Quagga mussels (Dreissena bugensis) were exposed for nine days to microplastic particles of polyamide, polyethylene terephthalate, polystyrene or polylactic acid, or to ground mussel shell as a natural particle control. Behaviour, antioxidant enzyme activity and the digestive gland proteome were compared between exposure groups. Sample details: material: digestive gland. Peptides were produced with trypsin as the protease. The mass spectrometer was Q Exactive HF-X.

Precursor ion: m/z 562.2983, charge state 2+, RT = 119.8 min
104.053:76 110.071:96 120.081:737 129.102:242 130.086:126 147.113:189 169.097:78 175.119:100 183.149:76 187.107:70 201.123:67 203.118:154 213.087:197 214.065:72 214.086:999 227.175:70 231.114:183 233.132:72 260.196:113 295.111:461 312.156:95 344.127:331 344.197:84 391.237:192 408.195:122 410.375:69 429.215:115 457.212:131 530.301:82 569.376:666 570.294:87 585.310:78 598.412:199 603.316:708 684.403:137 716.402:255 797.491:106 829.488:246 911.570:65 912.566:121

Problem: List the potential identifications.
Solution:
1. FM(+15.99)ILPDMLK - 99%

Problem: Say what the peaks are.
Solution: 104.053 = imm(M); 120.081 = imm(F); 129.102 = y1-H2O; 130.086 = y1-NH3; 147.113 = y1; 213.087 = int. PD; 227.175 = int. IL; 231.114 = b2-CH4SO; 260.196 = y2; 295.111 = b2; 344.127 = int. PDM; 344.197 = b3-CH4SO; 391.237 = y3; 408.195 = b3; 457.212 = int. LPDM; 530.301 = precursor-CH4SO^2+; 585.310 = y5-H2O; 603.316 = y5; 716.402 = y6; 829.488 = y7

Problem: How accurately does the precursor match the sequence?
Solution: The theoretical value, m/z 562.2981, yields a relative error of +0.3 ppm.